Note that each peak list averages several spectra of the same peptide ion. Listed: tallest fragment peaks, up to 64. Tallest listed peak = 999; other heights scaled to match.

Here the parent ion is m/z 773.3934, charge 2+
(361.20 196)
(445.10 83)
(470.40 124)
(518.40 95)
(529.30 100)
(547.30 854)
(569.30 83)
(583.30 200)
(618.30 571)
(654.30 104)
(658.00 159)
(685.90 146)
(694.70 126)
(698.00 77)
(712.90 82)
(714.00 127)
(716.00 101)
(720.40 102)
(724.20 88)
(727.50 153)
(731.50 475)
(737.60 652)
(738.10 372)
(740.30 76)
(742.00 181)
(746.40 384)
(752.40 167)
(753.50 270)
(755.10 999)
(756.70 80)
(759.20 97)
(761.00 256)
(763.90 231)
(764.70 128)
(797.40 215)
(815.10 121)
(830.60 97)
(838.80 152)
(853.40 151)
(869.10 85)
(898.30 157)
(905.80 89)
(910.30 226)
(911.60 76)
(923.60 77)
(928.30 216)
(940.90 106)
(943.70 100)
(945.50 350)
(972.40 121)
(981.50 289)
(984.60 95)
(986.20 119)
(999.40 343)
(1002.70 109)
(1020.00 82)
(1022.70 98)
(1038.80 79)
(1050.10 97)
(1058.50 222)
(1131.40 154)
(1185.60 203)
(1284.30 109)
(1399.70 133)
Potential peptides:
1) ESEAALDVLAWVDK (confident)
Chemical formula: C69H108N16O24 | Calculated monoisotopic mass: 1544.7722 Da | Backbone bonds with an ion: 8 of 13 | Taxon: Schizosaccharomyces pombe
Peaks accounted for:
- 361.20: y3
- 529.30: y4-H2O
- 547.30: y4
- 583.30: b6-H2O
- 618.30: y5
- 731.50: y6
- 797.40: b8-H2O
- 830.60: y7
- 945.50: y8
- 981.50: b10-H2O
- 999.40: b10
- 1058.50: y9
- 1185.60: b11
- 1399.70: b13

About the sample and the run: Taxon: Schizosaccharomyces pombe. Which fragmentation method? CID. Low-resolution MS/MS; allow 0.5 m/z on fragment masses.